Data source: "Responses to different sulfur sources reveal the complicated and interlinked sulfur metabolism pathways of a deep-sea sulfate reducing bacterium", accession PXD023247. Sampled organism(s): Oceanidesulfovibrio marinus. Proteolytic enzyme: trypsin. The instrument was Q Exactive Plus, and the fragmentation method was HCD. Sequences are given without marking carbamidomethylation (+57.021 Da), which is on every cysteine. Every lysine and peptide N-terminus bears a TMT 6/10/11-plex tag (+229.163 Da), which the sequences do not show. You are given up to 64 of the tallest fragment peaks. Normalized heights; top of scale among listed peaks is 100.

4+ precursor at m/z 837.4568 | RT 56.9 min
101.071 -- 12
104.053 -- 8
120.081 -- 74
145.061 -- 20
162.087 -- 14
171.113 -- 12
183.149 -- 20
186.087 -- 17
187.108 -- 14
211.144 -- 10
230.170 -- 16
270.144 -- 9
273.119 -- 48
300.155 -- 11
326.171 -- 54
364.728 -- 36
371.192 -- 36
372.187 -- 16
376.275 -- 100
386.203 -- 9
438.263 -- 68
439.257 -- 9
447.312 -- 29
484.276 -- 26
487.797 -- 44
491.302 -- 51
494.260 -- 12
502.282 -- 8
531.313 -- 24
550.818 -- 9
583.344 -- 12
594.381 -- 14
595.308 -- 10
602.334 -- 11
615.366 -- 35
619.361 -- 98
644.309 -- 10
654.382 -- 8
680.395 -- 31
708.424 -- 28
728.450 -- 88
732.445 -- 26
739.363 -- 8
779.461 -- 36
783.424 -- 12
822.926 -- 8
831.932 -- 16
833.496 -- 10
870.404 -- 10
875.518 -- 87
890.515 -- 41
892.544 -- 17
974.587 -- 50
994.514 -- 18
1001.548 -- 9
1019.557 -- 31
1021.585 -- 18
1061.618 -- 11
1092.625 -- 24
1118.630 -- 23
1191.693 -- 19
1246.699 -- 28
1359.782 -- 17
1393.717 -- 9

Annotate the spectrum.
376.275 y1 | 491.302 y2 | 619.361 y3 | 732.445 y4 | 833.496 y5 | 890.515 y6 | 1019.557 y7 | 1393.717 y11 | 831.932 y14(2+) | 994.514 y17(2+) | 502.282 b3 | 615.366 b4 | 728.450 b5 | 875.518 b6 | 974.587 b7 | 1061.618 b8 | 1246.699 b10 | 1359.782 b11 | 602.334 y3-NH3 | 1001.548 y7-H2O | 822.926 y14-H2O(2+) | 484.276 b3-H2O | 145.061 SG internal | 183.149 LP-CO internal | 186.087 GQ internal | 187.108 VS internal | 211.144 LP internal | 270.144 PAT internal | 273.119 SGQ internal | 326.171 PID internal | 372.187 VSGQ internal | 386.203 SGQL internal | 439.257 LPID internal | 494.260 PIDPA internal | 595.308 PIDPAT internal | 101.071 immonium Q | 104.053 immonium M | 120.081 immonium F | 230.170 cleaved tag

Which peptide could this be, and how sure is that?
- TGNLLFVSGQLPIDPATGSMVEGTIQDK, probability 0.99

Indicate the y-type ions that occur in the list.
y1, y2, y3, y4, y5, y6, y7, y11, y14 and y17.

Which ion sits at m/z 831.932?
The m/z 831.932 peak is y14(2+), meaning the last 14 residues (PATGSMVEGTIQDK), charge 2+.